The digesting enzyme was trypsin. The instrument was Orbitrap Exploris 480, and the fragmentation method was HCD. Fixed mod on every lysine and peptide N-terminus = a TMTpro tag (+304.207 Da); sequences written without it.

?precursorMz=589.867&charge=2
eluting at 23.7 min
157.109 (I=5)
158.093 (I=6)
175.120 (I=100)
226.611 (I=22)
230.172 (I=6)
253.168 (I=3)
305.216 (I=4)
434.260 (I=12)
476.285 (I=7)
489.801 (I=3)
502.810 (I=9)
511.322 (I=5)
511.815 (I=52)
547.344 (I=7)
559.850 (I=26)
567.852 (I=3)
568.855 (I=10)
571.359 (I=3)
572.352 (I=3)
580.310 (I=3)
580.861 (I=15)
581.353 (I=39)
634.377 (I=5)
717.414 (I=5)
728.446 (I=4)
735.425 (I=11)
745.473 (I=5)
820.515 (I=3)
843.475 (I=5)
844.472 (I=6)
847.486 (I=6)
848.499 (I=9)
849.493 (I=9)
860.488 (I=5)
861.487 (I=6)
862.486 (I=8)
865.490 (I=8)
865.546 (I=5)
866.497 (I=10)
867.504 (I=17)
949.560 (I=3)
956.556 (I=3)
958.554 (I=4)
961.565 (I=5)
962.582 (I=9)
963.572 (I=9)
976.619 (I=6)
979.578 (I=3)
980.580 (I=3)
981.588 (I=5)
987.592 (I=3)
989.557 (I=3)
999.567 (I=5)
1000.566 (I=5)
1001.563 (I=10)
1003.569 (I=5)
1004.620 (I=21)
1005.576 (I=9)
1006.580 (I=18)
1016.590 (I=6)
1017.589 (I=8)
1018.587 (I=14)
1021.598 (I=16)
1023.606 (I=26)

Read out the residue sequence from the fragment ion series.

The precursor is at m/z 589.867, its charge is 2+, and its neutral mass is 1177.719 Da.

b series, reading in from the N-terminus, initial value a proton (1.007):
b1 434.260: +433.253 = E with the terminal +304.21
b2 547.344: +113.084 = L/I
b3 634.377: +87.033 = S
b4 735.425: +101.048 = T
b6 1004.620: +269.195 = possibly L/I + R (order not shown)
Beyond the last b ion, up to the whole peptide (MH+, less water): 156.10 = R

Combined: ELST[269.195]R. These steps give only the mass of each gap. Read L as L or I.

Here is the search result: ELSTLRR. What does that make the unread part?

269.195 = LR (calculated 269.185)
Whole peptide: calculated 1177.710 Da, measured 1177.719.

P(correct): 90%
Not ruled out: EISTIRR, 5%
Assignments under the best match:
ion	m/z
y1	175.120
precursor-17(2+)	581.353
b6	1004.620
precursor-18(2+)	580.861
b1	434.260
b4	735.425
b6(2+)	502.810
b2	547.344
a6	976.619
y1-17	158.093
b4-18	717.414
y6	745.473
b3	634.377
y1-18	157.109
intact tag	305.216
y6-17	728.446
b6-17	987.592